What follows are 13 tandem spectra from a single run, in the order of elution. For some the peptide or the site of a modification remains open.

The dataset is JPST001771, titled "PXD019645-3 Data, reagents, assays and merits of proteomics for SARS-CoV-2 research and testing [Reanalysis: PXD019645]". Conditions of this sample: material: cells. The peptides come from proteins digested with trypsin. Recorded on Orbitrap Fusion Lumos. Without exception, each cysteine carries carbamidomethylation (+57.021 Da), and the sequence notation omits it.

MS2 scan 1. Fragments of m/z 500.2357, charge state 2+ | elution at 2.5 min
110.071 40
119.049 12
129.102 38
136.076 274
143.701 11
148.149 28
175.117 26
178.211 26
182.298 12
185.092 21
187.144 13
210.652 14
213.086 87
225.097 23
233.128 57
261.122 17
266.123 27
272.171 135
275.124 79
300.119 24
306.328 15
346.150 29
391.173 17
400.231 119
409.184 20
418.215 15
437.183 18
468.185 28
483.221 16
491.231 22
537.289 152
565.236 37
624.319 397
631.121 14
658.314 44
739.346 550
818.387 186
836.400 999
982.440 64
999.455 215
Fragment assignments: 175.117 y1 +R, 272.171 y2 +P, 400.231 y3 +Q, 537.289 y4 +H, 624.319 y5 +S, 739.346 y6 +D, 836.400 y7 +P, 261.122 b2 +YP, 818.387 y7-18, 233.128 a2, 491.231 precursor-18(2+), 999.455 precursor, 185.092 internal-PD-28, 213.086 internal-PD, 225.097 internal-SH, 266.123 internal-HQ, 300.119 internal-PDS, 468.185 internal-DSHQ, 565.236 internal-PDSHQ, 110.071 immonium H, 136.076 immonium Y
Matches:
1. YPDSHQPR: very high, 99%
Modified residues: none
Formula: C43H62N14O14
Residues whose order the peaks leave open: none

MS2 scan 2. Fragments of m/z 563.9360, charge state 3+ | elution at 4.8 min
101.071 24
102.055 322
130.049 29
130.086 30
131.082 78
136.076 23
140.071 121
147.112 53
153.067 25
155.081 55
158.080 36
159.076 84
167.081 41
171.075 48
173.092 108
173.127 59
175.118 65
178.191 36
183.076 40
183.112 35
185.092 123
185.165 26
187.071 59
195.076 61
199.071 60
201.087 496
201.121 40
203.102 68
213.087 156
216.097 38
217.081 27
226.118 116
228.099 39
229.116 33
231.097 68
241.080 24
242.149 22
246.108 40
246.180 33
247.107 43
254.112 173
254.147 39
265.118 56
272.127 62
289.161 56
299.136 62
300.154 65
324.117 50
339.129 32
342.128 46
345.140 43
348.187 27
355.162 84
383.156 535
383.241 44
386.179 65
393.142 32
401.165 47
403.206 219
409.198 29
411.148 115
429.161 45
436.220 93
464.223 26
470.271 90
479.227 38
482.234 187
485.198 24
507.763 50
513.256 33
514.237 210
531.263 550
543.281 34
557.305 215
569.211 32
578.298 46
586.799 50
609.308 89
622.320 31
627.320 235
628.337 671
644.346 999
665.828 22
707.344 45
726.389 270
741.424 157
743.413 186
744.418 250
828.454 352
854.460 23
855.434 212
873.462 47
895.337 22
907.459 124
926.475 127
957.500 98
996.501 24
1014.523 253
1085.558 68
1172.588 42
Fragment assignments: 147.112 y1 +K, 246.180 y2 +V, 383.241 y3 +H, 470.271 y4 +S, 557.305 y5 +S, 628.337 y6 +A, 741.424 y7 +I, 828.454 y8 +S, 957.500 y9 +E, 1014.523 y10 +G, 507.763 y10(2+), 1085.558 y11 +A, 543.281 y11(2+), 1172.588 y12 +S, 586.799 y12(2+), 622.320 y13(2+) +A, 665.828 y14(2+) +S, 231.097 b2 +ET, 130.086 y1-17, 996.501 y10-18, 213.087 b2-18, 342.128 b3-18, 429.161 b4-18, 102.055 a1, 203.102 a2, 216.097 internal-SAG, 228.099 internal-SAS-18, 246.108 internal-SAS, 345.140 internal-SAGE
Matches:
1. ETESASAGESIASSHVK: very high, 99%
Modified residues: none
Formula: C68H112N20O30
Residues whose order the peaks leave open: E1-T2

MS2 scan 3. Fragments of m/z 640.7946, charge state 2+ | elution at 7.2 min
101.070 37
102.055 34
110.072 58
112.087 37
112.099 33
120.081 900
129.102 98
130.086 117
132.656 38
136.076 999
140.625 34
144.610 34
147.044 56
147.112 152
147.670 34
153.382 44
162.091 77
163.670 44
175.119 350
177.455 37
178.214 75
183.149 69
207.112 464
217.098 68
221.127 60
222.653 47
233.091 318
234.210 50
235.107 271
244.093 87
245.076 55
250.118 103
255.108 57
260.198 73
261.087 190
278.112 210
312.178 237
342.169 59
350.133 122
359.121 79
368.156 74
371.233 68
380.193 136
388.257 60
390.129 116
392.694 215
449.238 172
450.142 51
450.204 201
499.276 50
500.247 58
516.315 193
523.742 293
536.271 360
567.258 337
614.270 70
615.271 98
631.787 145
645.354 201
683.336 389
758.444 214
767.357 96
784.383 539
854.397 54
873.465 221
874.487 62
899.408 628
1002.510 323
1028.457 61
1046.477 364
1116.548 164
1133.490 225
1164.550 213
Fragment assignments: 175.119 y1 +R, 312.178 y2 +H, 449.238 y3 +H, 536.271 y4 +S, 683.336 y5 +F, 342.169 y5(2+), 784.383 y6 +T, 392.694 y6(2+), 899.408 y7 +D, 450.204 y7(2+), 1046.477 y8 +F, 523.742 y8(2+), 567.258 y9(2+) +S, 235.107 b2 +FS, 767.357 y6-17, 1028.457 y8-18, 217.098 b2-18, 207.112 a2, 631.787 precursor-18(2+), 350.133 internal-SFD, 110.072 immonium H, 112.087 immonium R-17, 120.081 immonium F
Matches:
1. FSFDTFSHHR: very high, 99%
Modified residues: none
Formula: C59H77N17O16
Residues whose order the peaks leave open: none

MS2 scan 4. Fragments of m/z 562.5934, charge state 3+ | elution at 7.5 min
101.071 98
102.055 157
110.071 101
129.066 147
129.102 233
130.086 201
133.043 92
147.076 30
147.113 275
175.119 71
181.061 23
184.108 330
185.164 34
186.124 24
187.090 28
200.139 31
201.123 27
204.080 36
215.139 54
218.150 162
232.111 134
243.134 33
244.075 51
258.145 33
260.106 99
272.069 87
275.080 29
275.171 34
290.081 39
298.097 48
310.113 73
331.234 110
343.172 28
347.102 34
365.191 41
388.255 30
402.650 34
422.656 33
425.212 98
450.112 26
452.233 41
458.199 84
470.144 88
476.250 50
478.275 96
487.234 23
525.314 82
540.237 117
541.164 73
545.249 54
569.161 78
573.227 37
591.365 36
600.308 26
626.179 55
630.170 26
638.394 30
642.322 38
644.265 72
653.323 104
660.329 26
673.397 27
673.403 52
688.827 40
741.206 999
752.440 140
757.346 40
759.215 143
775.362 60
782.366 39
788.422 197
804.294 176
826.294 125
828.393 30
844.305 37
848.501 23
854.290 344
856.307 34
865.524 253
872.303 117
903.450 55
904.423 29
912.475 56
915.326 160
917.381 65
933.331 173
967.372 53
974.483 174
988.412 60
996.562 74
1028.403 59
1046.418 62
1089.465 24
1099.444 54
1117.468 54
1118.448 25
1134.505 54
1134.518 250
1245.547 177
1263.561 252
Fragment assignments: 175.119 y1 +R, 425.212 y3 +SY, 540.237 y4 +D, 653.323 y5 +L, 782.366 y6 +E, 258.145 b2 +KE, 476.250 b4 +FA, 660.329 b6 +PS, 775.362 b7 +D, 1263.561 y11-18, 642.322 b6-18, 757.346 b7-18, 102.055 immonium E
Matches:
1. KEFAPSDEELDSYR: high, 90%
Modified residues: none
Formula: C73H108N18O28
Residues whose order the peaks leave open: K1-E2, F3-A4, P5-S6, S12-Y13

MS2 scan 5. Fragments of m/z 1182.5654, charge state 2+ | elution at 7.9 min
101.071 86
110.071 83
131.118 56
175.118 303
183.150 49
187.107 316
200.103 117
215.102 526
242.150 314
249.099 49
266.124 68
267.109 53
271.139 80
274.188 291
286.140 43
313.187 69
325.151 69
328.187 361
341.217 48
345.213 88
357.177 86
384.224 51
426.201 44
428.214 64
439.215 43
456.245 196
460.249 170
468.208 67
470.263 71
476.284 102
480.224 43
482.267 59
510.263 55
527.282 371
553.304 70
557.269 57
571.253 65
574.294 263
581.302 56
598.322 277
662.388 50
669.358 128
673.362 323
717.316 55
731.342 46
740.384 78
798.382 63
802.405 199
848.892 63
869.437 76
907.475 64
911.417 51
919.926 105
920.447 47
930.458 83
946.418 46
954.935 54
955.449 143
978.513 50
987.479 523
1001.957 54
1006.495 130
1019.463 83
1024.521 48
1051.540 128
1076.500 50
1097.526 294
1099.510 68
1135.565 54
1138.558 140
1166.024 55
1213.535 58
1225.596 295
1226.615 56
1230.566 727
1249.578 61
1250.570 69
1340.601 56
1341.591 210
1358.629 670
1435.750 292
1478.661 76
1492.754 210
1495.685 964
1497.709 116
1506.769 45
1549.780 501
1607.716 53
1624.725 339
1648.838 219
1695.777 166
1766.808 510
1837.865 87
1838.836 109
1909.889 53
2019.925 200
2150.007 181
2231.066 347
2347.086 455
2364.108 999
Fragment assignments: 175.118 y1 +R, 274.188 y2 +V, 460.249 y4 +GE, 574.294 y5 +N, 673.362 y6 +V, 802.405 y7 +E, 930.458 y8 +Q, 987.479 y9 +G, 1230.566 y11 +DQ, 1358.629 y12 +Q, 1495.685 y13 +H, 1624.725 y14 +E, 1695.777 y15 +A, 1766.808 y16 +A, 1837.865 y17 +A, 954.935 y18(2+) +A, 2150.007 y20 +LQ, 215.102 b2 +DV, 328.187 b3 +L, 456.245 b4 +Q, 527.282 b5 +A, 598.322 b6 +A, 669.358 b7 +A, 740.384 b8 +A, 869.437 b9 +E, 1006.495 b10 +H, 1249.578 b12 +QD, 557.269 y5-17, 1097.526 y10-18, 1213.535 y11-17, 1340.601 y12-18, 1341.591 y12-17, 1478.661 y13-17, 1607.716 y14-17, 946.418 y18-17(2+), 2019.925 y19-17, 2231.066 y21-18, 439.215 b4-17, 510.263 b5-17, 581.302 b6-17, 187.107 a2, 2364.108 precursor, 200.103 internal-QA, 242.150 internal-LQ, 249.099 internal-EH-18, 266.124 internal-HQ, 267.109 internal-EH, 271.139 internal-QAA, 286.140 internal-GEV, 313.187 internal-LQA, 341.217 internal-VLQ, 357.177 internal-QEV, 384.224 internal-LQAA, 101.071 immonium Q, 110.071 immonium H
Matches:
1. DVLQAAAAEHQDQGQEVNGEVR: very high, 99%
Modified residues: none
Formula: C96H154N32O38
Residues whose order the peaks leave open: D1-V2, G19-E20

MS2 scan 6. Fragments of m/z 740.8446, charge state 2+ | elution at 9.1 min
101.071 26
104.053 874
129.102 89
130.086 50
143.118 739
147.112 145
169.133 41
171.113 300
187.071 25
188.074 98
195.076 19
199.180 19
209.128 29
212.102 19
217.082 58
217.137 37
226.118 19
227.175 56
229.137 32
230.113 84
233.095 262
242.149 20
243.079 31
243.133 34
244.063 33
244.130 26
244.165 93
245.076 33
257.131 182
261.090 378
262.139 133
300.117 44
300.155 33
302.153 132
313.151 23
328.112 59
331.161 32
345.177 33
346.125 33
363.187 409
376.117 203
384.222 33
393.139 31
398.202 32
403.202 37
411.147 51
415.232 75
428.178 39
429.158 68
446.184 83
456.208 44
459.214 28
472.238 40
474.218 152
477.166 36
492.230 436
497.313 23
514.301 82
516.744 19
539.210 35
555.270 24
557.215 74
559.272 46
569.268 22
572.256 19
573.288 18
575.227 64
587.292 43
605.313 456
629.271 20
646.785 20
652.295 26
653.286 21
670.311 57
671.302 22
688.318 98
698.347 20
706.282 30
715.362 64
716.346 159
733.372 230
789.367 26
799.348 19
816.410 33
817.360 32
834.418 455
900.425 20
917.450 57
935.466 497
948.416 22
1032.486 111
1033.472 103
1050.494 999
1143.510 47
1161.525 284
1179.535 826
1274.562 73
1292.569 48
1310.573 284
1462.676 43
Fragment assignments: 147.112 y1 +K, 262.139 y2 +D, 363.187 y3 +T, 492.230 y4 +E, 605.313 y5 +L, 733.372 y6 +Q, 834.418 y7 +T, 935.466 y8 +T, 1050.494 y9 +D, 1179.535 y10 +E, 1310.573 y11 +M, 171.113 b2 +GL, 302.153 b3 +M, 129.102 y1-18, 130.086 y1-17, 244.130 y2-18, 345.177 y3-18, 474.218 y4-18, 715.362 y6-18, 716.346 y6-17, 816.410 y7-18, 917.450 y8-18, 1032.486 y9-18, 1033.472 y9-17, 516.744 y9-18(2+), 1161.525 y10-18, 1292.569 y11-18, 646.785 y11-18(2+), 143.118 a2, 212.102 internal-TQ-18, 217.082 internal-DT, 230.113 internal-TQ, 233.095 internal-ME-28, 242.149 internal-QL, 243.079 internal-ME-18, 243.133 internal-LE, 245.076 internal-ED, 261.090 internal-ME, 313.151 internal-TTQ-18, 328.112 internal-EDT-18, 331.161 internal-TTQ, 346.125 internal-EDT, 376.117 internal-MED, 446.184 internal-DTTQ, 472.238 internal-TQLE, 477.166 internal-MEDT, 101.071 immonium Q, 104.053 immonium M
Matches:
1. GLMEDTTQLETDK: very high, 99%
Modified residues: none
Formula: C60H101N15O26S
Residues whose order the peaks leave open: G1-L2

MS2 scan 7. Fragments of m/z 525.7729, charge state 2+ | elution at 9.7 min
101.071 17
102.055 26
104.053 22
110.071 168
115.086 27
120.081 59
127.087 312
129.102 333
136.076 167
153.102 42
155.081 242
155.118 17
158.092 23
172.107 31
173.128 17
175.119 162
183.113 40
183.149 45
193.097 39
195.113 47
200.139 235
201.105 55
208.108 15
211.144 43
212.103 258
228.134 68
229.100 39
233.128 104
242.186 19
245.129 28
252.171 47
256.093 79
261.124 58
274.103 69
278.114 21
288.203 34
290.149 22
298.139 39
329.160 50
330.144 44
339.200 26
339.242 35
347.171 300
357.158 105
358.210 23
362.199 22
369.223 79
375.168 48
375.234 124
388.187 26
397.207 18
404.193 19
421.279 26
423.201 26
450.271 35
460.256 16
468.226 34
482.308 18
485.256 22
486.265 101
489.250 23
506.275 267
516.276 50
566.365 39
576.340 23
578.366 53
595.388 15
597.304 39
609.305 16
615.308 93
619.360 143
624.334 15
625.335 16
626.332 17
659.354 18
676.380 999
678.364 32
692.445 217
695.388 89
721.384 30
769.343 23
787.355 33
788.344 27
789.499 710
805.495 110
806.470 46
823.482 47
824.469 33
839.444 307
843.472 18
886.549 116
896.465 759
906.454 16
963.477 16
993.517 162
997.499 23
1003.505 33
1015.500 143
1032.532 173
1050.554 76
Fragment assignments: 175.119 y1 +R, 288.203 y2 +I, 375.234 y3 +S, 506.275 y4 +M, 619.360 y5 +I, 676.380 y6 +G, 839.444 y7 +Y, 896.465 y8 +G, 993.517 y9 +P, 155.081 b2 +GP, 212.103 b3 +G, 375.168 b4 +Y, 158.092 y1-17, 358.210 y3-17, 489.250 y4-17, 659.354 y6-17, 357.158 b4-18, 127.087 a2, 347.171 a4, 278.114 internal-GYG, 104.053 immonium M, 136.076 immonium Y
Matches:
1. GPGYGIMSIR: very high, 99%
Modified residues: none
Formula: C46H75N13O13S
Residues whose order the peaks leave open: none

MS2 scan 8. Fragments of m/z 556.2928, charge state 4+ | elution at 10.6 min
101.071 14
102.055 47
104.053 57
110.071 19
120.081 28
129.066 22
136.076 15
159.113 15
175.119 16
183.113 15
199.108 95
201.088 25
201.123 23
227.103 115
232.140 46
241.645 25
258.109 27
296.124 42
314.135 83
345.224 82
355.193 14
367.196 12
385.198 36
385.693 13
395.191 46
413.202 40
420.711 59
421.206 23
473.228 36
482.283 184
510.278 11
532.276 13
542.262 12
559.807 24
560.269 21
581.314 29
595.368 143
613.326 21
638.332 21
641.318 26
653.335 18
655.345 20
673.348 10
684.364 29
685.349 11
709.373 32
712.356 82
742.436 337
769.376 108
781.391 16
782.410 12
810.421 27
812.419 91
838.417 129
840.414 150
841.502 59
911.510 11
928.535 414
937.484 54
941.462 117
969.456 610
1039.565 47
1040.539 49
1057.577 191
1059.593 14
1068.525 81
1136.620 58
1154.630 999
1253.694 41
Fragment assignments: 175.119 y1 +R, 232.140 y2 +G, 345.224 y3 +L, 482.283 y4 +H, 241.645 y4(2+), 595.368 y5 +L, 742.436 y6 +F, 841.502 y7 +V, 928.535 y8 +S, 1057.577 y9 +E, 1154.630 y10 +P, 1253.694 y11 +V, 473.228 b4, 641.318 b6 +PA, 712.356 b7 +A, 769.376 b8 +G, 840.414 b9 +A, 420.711 b9(2+), 969.456 b10 +E, 1068.525 b11 +V, 911.510 y8-17, 1039.565 y9-18, 1136.620 y10-18, 782.410 y15-18(2+), 613.326 a6, 684.364 a7, 812.419 a9, 941.462 a10, 129.066 internal-AG, 199.108 internal-PE-28, 201.088 internal-AE, 227.103 internal-PE, 258.109 internal-GAE, 296.124 internal-PES-18, 314.135 internal-PES, 413.202 internal-VPES, 560.269 internal-PESVF, 101.071 immonium Q, 102.055 immonium E, 104.053 immonium M, 110.071 immonium H, 120.081 immonium F
Matches:
1. MGQRPAAGAEVPESVFLHLGR: very high, 99%
Modified residues: none
Formula: C97H156N30O28S
Residues whose order the peaks leave open: M1-R4, P5-A6

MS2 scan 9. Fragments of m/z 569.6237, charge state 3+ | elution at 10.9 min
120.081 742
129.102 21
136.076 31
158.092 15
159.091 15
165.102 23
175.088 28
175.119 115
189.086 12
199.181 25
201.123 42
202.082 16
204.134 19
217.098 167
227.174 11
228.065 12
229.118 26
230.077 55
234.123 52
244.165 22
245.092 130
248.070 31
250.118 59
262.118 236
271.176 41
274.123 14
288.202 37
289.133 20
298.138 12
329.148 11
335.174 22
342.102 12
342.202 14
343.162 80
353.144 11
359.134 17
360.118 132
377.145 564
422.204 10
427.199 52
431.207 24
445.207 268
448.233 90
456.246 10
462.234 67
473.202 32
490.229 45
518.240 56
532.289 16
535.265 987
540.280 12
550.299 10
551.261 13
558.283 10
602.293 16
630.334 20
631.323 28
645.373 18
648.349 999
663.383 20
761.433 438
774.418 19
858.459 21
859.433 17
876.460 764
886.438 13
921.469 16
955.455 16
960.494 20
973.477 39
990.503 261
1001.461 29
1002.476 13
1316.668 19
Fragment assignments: 244.165 y2 +PK, 532.289 y4 +CK, 645.373 y5 +I, 774.418 y6 +E, 960.494 y7 +W, 602.293 y9(2+) +DQ, 1316.668 y10 +L, 129.102 y1-18, 250.118 a2, 136.076 immonium Y, 159.091 immonium W
Matches:
1. NYILDQWEICKPK: high, 90%
Modified residues: only the fixed ones
Formula: C78H119N19O22S
Residues whose order the peaks leave open: N1-I3, D5-Q6, C10-K11, P12-K13

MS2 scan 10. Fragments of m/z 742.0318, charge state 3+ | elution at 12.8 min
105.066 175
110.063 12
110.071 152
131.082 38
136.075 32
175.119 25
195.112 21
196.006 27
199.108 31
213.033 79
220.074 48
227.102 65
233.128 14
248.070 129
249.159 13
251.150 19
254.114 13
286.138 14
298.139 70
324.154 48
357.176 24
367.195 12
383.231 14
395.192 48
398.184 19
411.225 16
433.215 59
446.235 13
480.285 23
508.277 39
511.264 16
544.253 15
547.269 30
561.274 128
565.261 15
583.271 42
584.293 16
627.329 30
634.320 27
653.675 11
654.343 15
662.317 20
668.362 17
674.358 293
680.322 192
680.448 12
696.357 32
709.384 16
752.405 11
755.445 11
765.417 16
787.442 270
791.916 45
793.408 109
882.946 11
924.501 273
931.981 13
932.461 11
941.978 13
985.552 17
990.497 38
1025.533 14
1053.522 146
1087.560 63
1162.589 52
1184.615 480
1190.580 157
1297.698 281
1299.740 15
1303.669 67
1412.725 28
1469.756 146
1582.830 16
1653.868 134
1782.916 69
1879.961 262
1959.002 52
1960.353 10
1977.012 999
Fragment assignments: 175.119 y1 +R, 433.215 y4 +SGN, 561.274 y5 +Q, 674.358 y6 +L, 787.442 y7 +L, 924.501 y8 +H, 1087.560 y9 +Y, 1184.615 y10 +P, 1297.698 y11 +L, 1412.725 y12 +D, 1469.756 y13 +G, 1582.830 y14 +L, 791.916 y14(2+), 1653.868 y15 +A, 1782.916 y16 +E, 1879.961 y17 +P, 627.329 y17(3+), 1977.012 y18 +P, 248.070 b2 +SC, 584.293 y10-17(2+), 882.946 y16-18(2+), 931.981 y17-17(2+), 1959.002 y18-18, 220.074 a2, 195.112 internal-PP, 199.108 internal-PE-28, 227.102 internal-PE, 251.150 internal-HL, 286.138 internal-LGD, 298.139 internal-PEA, 324.154 internal-PPE, 357.176 internal-ALGD, 395.192 internal-PPEA, 398.184 internal-PYH, 411.225 internal-PEAL, 508.277 internal-PPEAL, 511.264 internal-LPYH, 583.271 internal-PEALGD, 752.405 internal-PYHLLQ, 110.071 immonium H, 136.075 immonium Y
Matches:
1. SCPPEALGDLPYHLLQSGNR: very high, 99%
Modified residues: only the fixed ones
Formula: C96H150N28O31S
Residues whose order the peaks leave open: S1-C2, S17-N19

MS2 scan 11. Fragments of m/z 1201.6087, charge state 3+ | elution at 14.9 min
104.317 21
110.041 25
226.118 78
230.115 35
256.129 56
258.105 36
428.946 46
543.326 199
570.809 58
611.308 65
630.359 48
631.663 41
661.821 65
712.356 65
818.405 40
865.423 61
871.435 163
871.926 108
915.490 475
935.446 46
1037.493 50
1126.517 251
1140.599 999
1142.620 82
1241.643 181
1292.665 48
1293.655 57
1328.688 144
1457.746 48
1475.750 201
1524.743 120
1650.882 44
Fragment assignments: 543.326 y5, 630.359 y6 +S, 915.490 y9 +PTS, 1140.599 y11 +PQ, 570.809 y11(2+), 1241.643 y12 +T, 1328.688 y13 +S, 1475.750 y14 +F, 1457.746 y14-18, 256.129 b3-18, 226.118 internal-PQ, 230.115 internal-TQ
Matches:
1. ATTPPPTTELETATTTTTQALFSTPQPTSSPGLTR: low, 60%

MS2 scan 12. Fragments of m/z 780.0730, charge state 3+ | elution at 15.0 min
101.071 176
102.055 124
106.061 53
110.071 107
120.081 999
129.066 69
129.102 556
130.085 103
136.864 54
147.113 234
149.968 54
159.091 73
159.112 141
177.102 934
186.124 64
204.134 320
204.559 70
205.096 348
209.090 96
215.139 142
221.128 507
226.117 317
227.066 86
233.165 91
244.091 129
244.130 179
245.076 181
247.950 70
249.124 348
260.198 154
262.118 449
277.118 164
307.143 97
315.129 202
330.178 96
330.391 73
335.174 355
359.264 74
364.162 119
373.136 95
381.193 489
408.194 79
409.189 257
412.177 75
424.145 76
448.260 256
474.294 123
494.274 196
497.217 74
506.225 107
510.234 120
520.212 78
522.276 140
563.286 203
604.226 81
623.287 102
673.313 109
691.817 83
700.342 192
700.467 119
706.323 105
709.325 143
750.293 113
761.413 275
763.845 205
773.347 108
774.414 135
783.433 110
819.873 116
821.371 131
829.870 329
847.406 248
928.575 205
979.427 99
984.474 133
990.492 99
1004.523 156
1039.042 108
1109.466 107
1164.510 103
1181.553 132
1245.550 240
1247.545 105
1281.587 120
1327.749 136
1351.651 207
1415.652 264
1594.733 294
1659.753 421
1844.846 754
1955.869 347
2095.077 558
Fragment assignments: 147.113 y1 +K, 260.198 y2 +L, 359.264 y3 +V, 474.294 y4 +D, 700.467 y6 +LI, 928.575 y8 +EV, 1327.749 y11 +WNV, 783.433 y13(2+) +HT, 1004.523 y18(2+), 2095.077 y19 +S, 244.130 b2 +DK, 773.347 b8, 506.225 b10(2+) +HT, 819.873 b15(2+), 990.492 b18(2+) +LID, 129.102 y1-18, 130.085 y1-17, 1039.042 y19-18(2+), 226.117 b2-18, 497.217 b10-18(2+), 101.071 immonium Q, 102.055 immonium E, 110.071 immonium H, 159.091 immonium W
Matches:
1. DKSDGAQAHTWNVEVLIDVLK: very high, 99%
Modified residues: none
Formula: C103H164N28O34
Residues whose order the peaks leave open: D1-K2, D4-A8, H9-T10, W11-V13, E14-V15
Looks chimeric with: GFGFITFEDEQSVDQAVNM[Oxidation]HFHDIMGK/4 at m/z 779.60, with 204.134 y2, 205.096 b2, 262.118 b3, 335.174 y3, 409.189 b4, 448.260 y4, 563.286 y5, 700.342 y6, 847.406 y7, 984.474 y8, 1245.550 y10, 1415.652 y12, 1844.846 y16

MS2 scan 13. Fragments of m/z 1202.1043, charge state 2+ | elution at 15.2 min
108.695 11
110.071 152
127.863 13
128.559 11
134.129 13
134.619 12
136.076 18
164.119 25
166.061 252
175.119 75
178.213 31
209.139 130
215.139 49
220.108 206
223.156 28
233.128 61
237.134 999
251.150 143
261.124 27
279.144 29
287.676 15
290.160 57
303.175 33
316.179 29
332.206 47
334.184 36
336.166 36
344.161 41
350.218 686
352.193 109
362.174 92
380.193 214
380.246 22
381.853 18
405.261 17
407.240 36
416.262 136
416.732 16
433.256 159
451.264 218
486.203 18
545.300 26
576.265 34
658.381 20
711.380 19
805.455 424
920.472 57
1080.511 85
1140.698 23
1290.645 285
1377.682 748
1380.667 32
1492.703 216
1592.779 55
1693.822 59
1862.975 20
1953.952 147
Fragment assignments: 175.119 y1 +R, 303.175 y2 +Q, 416.262 y3 +L, 545.300 y4 +E, 658.381 y5 +L, 805.455 y6 +F, 920.472 y7 +D, 1080.511 y8 +C, 1290.645 y10 +PI, 1377.682 y11 +S, 1492.703 y12 +D, 237.134 b2 +VH, 350.218 b3 +L, 451.264 b4 +T, 711.380 b6 +PY, 332.206 b3-18, 433.256 b4-18, 209.139 a2, 215.139 internal-LT, 223.156 internal-HL-28, 233.128 internal-PY-28, 251.150 internal-HL, 261.124 internal-PY, 486.203 internal-PICD, 576.265 internal-PYTVD, 110.071 immonium H, 136.076 immonium Y
Matches:
1. VHLTPYTVDSPICDFLELQR: very high, 99%
Modified residues: only the fixed ones
Formula: C108H167N27O33S
Residues whose order the peaks leave open: V1-H2, P5-Y6, T7-V8, P11-I12